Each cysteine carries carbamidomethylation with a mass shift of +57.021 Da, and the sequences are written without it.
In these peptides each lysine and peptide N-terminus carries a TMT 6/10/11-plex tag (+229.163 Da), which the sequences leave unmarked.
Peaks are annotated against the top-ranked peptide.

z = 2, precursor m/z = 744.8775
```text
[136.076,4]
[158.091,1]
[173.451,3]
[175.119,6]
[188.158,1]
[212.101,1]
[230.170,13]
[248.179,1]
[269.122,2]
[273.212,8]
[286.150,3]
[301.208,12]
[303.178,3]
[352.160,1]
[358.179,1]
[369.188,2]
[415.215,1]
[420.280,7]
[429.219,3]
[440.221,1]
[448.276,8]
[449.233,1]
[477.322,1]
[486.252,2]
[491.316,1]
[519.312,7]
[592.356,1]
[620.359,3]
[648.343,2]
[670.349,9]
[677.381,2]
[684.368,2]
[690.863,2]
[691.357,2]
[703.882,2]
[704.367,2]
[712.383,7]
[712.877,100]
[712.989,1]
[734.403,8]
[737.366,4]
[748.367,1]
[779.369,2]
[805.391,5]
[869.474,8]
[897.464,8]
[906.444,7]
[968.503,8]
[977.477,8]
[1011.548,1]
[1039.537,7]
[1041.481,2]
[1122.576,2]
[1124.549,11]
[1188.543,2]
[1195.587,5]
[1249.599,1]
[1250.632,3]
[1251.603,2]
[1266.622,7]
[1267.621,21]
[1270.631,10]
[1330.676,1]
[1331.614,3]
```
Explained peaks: 136.08 is Imm-Y; 158.09 is y1-NH3; 175.12 is y1; 230.17 is intact tag; 273.21 is a1; 286.15 is y2-NH3; 301.21 is b1; 303.18 is y2; 420.28 is a2; 448.28 is b2; 491.32 is a3; 519.31 is b3; 620.36 is b4; 677.38 is b5; 712.88 is prec-CH4SO 2+; 734.40 is b6; 748.37 is y7-CH4SO; 805.39 is y8-CH4SO; 869.47 is a7; 897.46 is b7; 906.44 is y9-CH4SO; 968.50 is b8; 977.48 is y10-CH4SO; 1011.55 is a9; 1039.54 is b9; 1041.48 is y10; 1122.58 is b10-CH4SO; 1124.55 is y11-CH4SO; 1188.54 is y11; 1250.63 is b11-CH4SO
Candidate sequences:
- AFATGGYAAM[Oxidation]QR [99%]
Formula: C62[13C]4H102N17[15N]O19S | Bond coverage: 11 of 11 | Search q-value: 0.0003 | Order taken from the database: none

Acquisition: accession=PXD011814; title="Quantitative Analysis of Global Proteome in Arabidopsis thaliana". Origin (species): Arabidopsis thaliana. Sample conditions: material: seedling. Digestion protease: trypsin. Instrument used: Q Exactive. Fragmentation used: HCD.